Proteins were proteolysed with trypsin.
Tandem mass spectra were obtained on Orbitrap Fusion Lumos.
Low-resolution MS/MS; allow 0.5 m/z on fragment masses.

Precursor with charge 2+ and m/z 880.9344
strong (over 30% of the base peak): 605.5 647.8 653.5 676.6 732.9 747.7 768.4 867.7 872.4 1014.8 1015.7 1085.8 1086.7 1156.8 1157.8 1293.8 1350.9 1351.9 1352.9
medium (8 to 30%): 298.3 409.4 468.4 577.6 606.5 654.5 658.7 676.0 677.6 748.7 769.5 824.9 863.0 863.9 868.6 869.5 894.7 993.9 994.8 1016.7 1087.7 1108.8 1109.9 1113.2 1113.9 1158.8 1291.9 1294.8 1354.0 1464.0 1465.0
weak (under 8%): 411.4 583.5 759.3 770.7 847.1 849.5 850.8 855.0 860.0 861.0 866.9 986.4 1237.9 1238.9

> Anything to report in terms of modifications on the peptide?
Yes, the peptide bears acetylation on the N-terminus.

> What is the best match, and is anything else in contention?
1. (ac)-ALALGHAAFVDEDYAR [99%]

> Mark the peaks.
y3 +YAR at 409.4; y5 +ED at 653.5; y7 +VD at 867.7; y8 +F at 1014.8; y9 +A at 1085.8; y10 +A at 1156.8; y11 +H at 1293.8; y11^2+ at 647.8; y12 +G at 1350.9; y12^2+ at 676.0; y13 +L at 1464.0; y15^2+ +LA at 824.9; b3 +(ac)-ALA at 298.3; b4 +L at 411.4; b5 +G at 468.4; b6 +H at 605.5; b7 +A at 676.6; b8 +A at 747.7; b9 +F at 894.7; b10 +V at 993.9; b11 +D at 1108.8; b12 +E at 1237.9; y7-H2O at 849.5; y7-NH3 at 850.8; b7-H2O at 658.7; a6 at 577.6; parent-H2O^2+ at 872.4; b6 13C at 606.5; y5 13C at 654.5; b7 13C at 677.6; b8 13C at 748.7; y7 13C at 868.6; b10 13C at 994.8; y8 13C at 1015.7; y9 13C at 1086.7; b11 13C at 1109.9; y10 13C at 1157.8; y11 13C at 1294.8; y12 13C at 1351.9; y13 13C at 1465.0

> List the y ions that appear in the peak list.
y3, y5, y7, y8, y9, y10, y11, y12, y13 and y15.